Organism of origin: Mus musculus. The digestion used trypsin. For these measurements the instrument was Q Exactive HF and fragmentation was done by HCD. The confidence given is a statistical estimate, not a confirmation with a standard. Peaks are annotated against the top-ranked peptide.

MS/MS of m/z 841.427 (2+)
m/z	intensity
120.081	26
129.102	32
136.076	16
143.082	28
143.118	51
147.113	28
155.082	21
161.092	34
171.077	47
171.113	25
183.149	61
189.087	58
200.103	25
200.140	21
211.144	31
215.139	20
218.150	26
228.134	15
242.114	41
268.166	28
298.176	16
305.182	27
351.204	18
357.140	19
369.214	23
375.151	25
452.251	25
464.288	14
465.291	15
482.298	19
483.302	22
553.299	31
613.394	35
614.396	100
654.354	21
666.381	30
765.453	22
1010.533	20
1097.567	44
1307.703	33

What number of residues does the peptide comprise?
16 residues.

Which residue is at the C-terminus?
Lysine [K].

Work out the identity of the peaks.
  120.081 Imm-F
  129.102 y1-H2O
  147.113 y1
  161.092 a2
  171.077 b2-H2O
  183.149 internal-PL-CO
  189.087 b2
  200.140 y2-H2O
  211.144 internal-PL
  215.139 internal-LT
  218.150 y2
  242.114 b3-H2O
  298.176 internal-PLS
  305.182 y3
  357.140 b4-H2O
  375.151 b4
  452.251 y4
  553.299 y5
  654.354 y12++
  666.381 y6
  765.453 y7
  1010.533 y9
  1097.567 y10
  1307.703 y12

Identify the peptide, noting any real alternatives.
STADPLSNMVLTFSAK (prob. 99%)

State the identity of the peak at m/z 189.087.
For m/z 189.087, the assignment is b2: the first 2 residues (ST), charge 1+.

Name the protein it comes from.
NADH dehydrogenase [ubiquinone] iron-sulfur protein 4, mitochondrial (Ndufs4, Q9CXZ1), residues 116 to 131.

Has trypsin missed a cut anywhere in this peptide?
None.

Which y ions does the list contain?
y1, y2, y3, y4, y5, y6, y7, y9, y10 and y12.